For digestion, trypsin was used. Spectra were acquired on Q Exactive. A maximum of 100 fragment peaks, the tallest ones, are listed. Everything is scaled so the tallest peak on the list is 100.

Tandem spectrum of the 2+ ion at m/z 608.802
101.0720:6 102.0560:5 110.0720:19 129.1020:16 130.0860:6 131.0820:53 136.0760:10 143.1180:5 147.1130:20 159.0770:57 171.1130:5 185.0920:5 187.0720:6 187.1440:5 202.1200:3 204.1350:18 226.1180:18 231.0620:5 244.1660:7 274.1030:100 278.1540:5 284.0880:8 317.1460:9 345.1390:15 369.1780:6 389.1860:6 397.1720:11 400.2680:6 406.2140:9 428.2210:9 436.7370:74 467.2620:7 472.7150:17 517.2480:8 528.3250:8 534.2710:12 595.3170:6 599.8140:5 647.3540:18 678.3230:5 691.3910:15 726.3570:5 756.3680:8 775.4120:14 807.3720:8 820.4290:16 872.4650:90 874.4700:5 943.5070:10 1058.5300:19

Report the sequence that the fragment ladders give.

The 2+ precursor at m/z 608.802 corresponds to a neutral mass of 1215.589 Da.

y series, C-terminal end first, starting from the mass of water plus a proton (19.018):
y1 147.1130: +128.0952 = K
y2 278.1540: +131.0410 = M
y3 406.2140: +128.0600 = Q
y4 534.2710: +128.0570 = Q
y5 647.3540: +113.0830 = L/I
y6 775.4120: +128.0580 = Q
y7 872.4650: +97.0530 = P
y8 943.5070: +71.0420 = A
y9 1058.5300: +115.0230 = D
Interval from the last y ion to the full peptide (MH+): 158.07 = perhaps A + S, or G + T (order unknown)

The b series is read from the N-terminus and starts from a proton (1.007):
b2 159.0770: +158.0697 = perhaps A + S, or G + T (order unknown)
b3 274.1030: +115.0260 = D
b4 345.1390: +71.0360 = A

Result: [158.0697]DAPQLQQMK, incomplete where a mass is shown. Mass does not tell L from I, so L stands for either.

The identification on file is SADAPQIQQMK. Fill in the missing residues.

The gap of 158.0697 is SA, calculated 158.069.
The whole peptide comes to 1215.592 Da, against 1215.589 measured.

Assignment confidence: high
Fragment ions:
y(1)	147.1130
y(2)	278.1540
y(3)	406.2140
y(4)	534.2710
y(5)	647.3540
y(6)	775.4120
y(7)	872.4650
y(7)++	436.7370
y(8)	943.5070
y(9)	1058.5300
b(2)	159.0770
b(3)	274.1030
b(4)	345.1390
y(1)-H2O	129.1020
y(1)-NH3	130.0860
y(3)-NH3	389.1860
y(4)-NH3	517.2480
y(7)-NH3++	428.2210
a(2)	131.0820
a(4)	317.1460
internal AD	187.0720
internal PQ	226.1180
internal PQIQ	467.2620
internal PQIQQ	595.3170
internal PQIQQM	726.3570
imm. Q	101.0720